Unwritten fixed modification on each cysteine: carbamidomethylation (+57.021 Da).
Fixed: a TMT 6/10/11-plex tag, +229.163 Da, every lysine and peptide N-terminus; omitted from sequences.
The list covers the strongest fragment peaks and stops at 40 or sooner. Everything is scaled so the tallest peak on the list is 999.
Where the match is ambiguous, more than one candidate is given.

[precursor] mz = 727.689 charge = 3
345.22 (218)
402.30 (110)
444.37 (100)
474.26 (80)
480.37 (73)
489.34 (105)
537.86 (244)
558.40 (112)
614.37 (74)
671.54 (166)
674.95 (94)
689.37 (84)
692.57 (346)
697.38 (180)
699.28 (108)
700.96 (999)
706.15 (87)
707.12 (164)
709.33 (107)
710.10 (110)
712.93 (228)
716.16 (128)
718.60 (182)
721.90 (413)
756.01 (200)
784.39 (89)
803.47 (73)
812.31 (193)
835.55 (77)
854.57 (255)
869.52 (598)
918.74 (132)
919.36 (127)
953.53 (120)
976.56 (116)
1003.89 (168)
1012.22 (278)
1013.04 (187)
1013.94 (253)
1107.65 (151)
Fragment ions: 345.22 = b1+ | 444.37 = y4+ | 480.37 = b7++ | 537.86 = b8++ | 558.40 = y5+ | 671.54 = y6+ | 689.37 = b5+ | 699.28 = b10++ | 721.90 = precursor-H2O+++ | 756.01 = b11++ | 784.39 = y7+ | 803.47 = b6+ | 854.57 = y15++ | 869.52 = b13++ | 919.36 = y16++ | 953.53 = b15++ | 1107.65 = y9+
Suggested sequence: DESGANRDCYLLNPATR (prob. 99%)
Modified residues: only the fixed ones
Chemical formula: C87[13C]4H146N27[15N]O32S
Monoisotopic mass: 2180.0483 Da
Share of listed intensity explained: 42%
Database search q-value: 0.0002

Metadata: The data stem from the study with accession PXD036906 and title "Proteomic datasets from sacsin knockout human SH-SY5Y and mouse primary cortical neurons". The sample derives from Mus musculus. The peptides come from proteins digested with trypsin. The fragments were produced by CID. The fragment scans are low resolution (about ±0.5 m/z).